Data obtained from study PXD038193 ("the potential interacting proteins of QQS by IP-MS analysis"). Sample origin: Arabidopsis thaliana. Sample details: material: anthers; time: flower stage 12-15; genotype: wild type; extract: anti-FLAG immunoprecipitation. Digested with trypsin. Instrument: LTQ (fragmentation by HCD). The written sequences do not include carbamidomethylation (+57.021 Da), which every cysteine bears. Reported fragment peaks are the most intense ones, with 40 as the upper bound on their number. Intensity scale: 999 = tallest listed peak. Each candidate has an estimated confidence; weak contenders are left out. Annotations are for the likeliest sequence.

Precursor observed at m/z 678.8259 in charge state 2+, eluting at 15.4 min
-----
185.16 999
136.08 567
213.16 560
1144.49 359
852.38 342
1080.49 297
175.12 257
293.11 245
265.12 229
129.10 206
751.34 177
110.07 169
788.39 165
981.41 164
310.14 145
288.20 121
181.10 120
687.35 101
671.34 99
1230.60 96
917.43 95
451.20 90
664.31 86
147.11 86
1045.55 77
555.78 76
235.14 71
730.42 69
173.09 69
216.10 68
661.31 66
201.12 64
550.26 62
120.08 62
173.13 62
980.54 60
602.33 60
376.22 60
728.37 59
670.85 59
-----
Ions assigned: 175.12 = y1; 451.20 = y3; 550.26 = y4; 664.31 = y5; 751.34 = y6; 852.38 = y7; 1144.49 = y9; 213.16 = b2; 376.22 = b3; 788.39 = y7-CH4SO; 917.43 = y8-CH4SO; 1080.49 = y9-CH4SO; 185.16 = a2; 265.12 = int YE-CO; 293.11 = int YE; 136.08 = Y immonium
Top candidate: IVYETSNVM[+15.9949]ER
Match confidence: confident, 99%
Formula: C57H93N15O21S | Mass error: -1.4 ppm | Backbone bonds with an ion: 8 of 10 | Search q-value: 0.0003 | Order taken from the database: I1-V2, M9-E10